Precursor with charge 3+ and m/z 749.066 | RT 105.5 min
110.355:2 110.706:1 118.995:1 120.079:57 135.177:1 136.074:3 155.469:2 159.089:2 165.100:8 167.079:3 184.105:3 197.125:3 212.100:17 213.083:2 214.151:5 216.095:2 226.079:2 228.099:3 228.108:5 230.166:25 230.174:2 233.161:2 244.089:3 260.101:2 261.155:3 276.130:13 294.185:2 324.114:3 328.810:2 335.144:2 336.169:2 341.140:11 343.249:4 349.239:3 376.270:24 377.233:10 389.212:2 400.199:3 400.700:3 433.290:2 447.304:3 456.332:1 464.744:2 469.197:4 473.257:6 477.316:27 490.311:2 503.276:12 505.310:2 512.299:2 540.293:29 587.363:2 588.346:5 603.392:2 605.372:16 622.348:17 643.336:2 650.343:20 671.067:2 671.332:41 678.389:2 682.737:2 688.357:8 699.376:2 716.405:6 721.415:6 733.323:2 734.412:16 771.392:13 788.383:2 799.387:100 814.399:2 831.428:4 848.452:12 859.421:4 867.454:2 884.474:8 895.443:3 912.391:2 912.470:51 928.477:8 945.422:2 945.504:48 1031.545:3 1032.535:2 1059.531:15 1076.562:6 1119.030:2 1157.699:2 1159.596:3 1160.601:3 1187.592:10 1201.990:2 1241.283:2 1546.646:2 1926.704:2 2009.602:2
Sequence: [+229.1629]-FYMQIFQLPNEQTK[+229.1629] (99%)
Modified residues: a TMT 6/10/11-plex tag on the N-terminus and a TMT 6/10/11-plex tag on K14; Elemental formula: C99[13C]8H163N21[15N]2O27S; Backbone bonds with an ion: 13 of 13; Protein match: 1-phosphatidylinositol 3-phosphate 5-kinase (Pikfyve, Q9Z1T6); Protein positions: 810-823; Residues the ladder does not order: none
Assigned peaks: 120.079 [F immonium] | 136.074 [Y immonium] | 184.105 [internal PN-CO] | 212.100 [internal PN] | 216.095 [internal NE-CO] | 226.079 [internal NE-H2O] | 230.166 [tag ion] | 233.161 [internal IF-CO] | 244.089 [internal NE] | 260.101 [internal MQ] | 261.155 [internal IF] | 276.130 [internal FQ] | 294.185 [y3-H2O^2] | 341.140 [internal PNE] | 349.239 [a1] | 376.270 [y1] | 377.233 [b1] | 389.212 [internal QIF] | 464.744 [y6-NH3^2] | 469.197 [internal PNEQ] | 473.257 [y6^2] | 477.316 [y2] | 512.299 [a2] | 540.293 [b2] | 587.363 [y3-H2O] | 588.346 [y3-NH3] | 605.372 [y3] | 643.336 [a3] | 671.332 [b3] | 716.405 [y4-H2O] | 734.412 [y4] | 771.392 [a4] | 799.387 [b4] | 831.428 [y5-NH3] | 848.452 [y5] | 884.474 [a5] | 895.443 [b5-NH3] | 912.470 [b5] | 928.477 [y6-NH3] | 945.504 [y6] | 1031.545 [a6] | 1059.531 [b6] | 1159.596 [a7] | 1160.601 [a7 iso1] | 1187.592 [b7]

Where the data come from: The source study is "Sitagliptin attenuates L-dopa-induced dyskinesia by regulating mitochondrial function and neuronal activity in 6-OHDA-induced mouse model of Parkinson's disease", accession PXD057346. The sample under study is from Mus musculus. Sample conditions: run type: fraction series; material: striatum; mixed conditions: vehicle + L-dopa and sitagliptin + L-dopa; fraction: fraction 05. The sample was digested using trypsin. Run on Orbitrap Exploris 240, fragmented with HCD.